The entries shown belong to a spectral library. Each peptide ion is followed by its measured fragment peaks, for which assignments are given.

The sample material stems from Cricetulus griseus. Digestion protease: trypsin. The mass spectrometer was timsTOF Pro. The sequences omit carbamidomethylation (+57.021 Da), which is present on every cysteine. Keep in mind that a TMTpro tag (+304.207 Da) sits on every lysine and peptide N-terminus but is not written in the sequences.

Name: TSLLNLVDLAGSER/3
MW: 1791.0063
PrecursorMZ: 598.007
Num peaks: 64
102.056 8 Imm-E
110.072 9
120.081 14
138.091 14
141.101 19
175.121 15 y1
184.105 4
201.125 28 internal SL
227.106 5
229.159 9
231.136 18
251.137 10
251.250 69
253.098 8
255.250 73
259.261 92
261.270 77
265.284 72
307.121 11
309.226 12
311.205 12
315.179 23
328.185 4 internal LVD
341.222 10
357.192 5
365.220 9
369.305 9
373.180 7 y3-H2O
377.267 10
378.258 3
379.204 3
395.168 4
406.265 6 b1
431.189 11 y4-NH3
448.215 13 y4
457.238 4
465.298 4 a2
475.287 8 b2-H2O
493.293 48 b2
519.252 30 y5
539.239 4
564.410 5
578.382 27 a3
588.394 9
590.341 3
604.368 3
605.375 5
606.378 100 b3
615.314 5 y6-NH3
632.335 56 y6
691.468 12 a4
703.441 15
719.461 50 b4
729.346 8 y7-H2O
747.362 69 y7
805.510 4 a5
828.418 3 y8-H2O
833.505 56 b5
846.430 31 y8
907.469 4
946.592 5 b6
960.517 3
1073.561 7 y10
1119.752 6
Confidence: 0.99